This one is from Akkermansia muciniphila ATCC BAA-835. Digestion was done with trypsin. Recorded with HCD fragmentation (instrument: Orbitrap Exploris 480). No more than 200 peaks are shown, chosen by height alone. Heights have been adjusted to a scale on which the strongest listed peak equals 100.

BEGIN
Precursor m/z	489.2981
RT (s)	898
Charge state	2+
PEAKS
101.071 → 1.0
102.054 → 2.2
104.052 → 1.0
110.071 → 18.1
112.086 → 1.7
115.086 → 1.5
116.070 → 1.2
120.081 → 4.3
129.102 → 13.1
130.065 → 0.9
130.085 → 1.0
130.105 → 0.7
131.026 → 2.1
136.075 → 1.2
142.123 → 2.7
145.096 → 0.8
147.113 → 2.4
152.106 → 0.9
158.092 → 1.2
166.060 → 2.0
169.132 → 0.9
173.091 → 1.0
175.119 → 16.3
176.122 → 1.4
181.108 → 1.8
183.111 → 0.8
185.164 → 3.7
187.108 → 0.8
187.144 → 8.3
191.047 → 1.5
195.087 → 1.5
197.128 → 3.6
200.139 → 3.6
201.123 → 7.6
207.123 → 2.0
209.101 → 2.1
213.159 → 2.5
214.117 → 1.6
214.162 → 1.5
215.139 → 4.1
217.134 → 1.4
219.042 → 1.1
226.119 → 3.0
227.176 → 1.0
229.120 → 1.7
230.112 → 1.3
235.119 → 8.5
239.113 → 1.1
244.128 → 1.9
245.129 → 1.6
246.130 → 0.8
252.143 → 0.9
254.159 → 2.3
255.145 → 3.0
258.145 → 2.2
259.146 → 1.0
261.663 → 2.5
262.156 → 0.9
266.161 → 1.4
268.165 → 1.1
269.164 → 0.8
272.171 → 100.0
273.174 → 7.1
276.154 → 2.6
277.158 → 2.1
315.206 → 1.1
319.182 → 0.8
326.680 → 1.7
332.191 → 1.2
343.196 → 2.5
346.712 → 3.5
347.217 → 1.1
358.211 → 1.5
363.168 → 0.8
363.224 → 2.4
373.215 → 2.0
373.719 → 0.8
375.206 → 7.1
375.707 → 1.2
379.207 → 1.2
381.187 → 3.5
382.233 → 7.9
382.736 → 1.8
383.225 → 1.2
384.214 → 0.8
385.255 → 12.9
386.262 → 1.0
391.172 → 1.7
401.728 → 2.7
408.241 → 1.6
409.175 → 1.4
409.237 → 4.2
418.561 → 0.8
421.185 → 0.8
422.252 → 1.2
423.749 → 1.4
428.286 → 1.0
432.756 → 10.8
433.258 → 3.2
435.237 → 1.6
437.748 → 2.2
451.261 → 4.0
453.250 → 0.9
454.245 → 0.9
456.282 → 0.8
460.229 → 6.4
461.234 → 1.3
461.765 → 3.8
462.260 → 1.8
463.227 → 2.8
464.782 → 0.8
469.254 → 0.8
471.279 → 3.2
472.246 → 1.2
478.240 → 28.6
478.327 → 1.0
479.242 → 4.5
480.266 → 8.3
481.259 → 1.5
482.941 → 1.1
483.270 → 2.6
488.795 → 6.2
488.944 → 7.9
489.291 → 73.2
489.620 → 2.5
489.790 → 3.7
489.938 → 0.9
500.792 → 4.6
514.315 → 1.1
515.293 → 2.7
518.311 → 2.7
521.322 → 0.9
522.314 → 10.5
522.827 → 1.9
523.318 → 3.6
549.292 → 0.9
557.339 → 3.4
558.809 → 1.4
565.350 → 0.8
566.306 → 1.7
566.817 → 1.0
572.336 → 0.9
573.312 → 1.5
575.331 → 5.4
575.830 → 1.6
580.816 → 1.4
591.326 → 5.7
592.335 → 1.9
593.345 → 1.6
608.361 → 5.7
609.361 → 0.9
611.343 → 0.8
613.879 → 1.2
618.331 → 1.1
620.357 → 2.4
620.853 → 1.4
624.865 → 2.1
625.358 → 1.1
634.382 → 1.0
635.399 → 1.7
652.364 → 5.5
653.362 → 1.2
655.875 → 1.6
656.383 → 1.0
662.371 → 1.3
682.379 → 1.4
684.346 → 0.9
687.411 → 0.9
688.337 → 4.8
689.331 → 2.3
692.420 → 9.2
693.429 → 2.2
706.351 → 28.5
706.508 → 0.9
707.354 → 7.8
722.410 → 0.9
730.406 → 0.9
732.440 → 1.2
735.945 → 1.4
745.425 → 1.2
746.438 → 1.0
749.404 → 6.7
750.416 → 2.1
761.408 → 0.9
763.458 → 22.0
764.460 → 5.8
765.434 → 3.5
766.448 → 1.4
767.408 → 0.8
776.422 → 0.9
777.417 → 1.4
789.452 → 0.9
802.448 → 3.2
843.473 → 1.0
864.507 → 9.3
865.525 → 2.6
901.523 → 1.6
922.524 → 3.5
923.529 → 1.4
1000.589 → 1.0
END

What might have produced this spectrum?
LTAGLHPIR
ID confidence: good, 95%

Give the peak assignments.
763.46 → y7
110.07 → imm H
175.12 → y1
385.26 → y3
432.76 → y8++
522.31 → y4
864.51 → y8
692.42 → y6
187.14 → a2
382.23 → y7++
764.46 → y7 isotope
575.33 → b6-H2O
215.14 → b2
197.13 → b2-H2O
523.32 → y4 isotope
346.71 → y6++
433.26 → y8++ isotope
261.66 → y4++
343.20 → b4
693.43 → y6 isotope
382.74 → y7++ isotope
112.09 → imm R-NH3
635.40 → y5
176.12 → y1 isotope
423.75 → y8-H2O++
230.11 → int. TAG
379.21 → int. AGLH
158.09 → y1-NH3
347.22 → y6++ isotope
268.17 → b3-H2O
746.44 → y7-NH3
386.26 → y3 isotope
428.29 → a5
456.28 → b5
Apparently also in the isolation window: DKNKPFLLVVGHKAPHR, 4+, precursor 489.79. Ions: b2 244.13, y4 480.27, y5 608.36, y6 745.43, y7 802.45, b7 843.47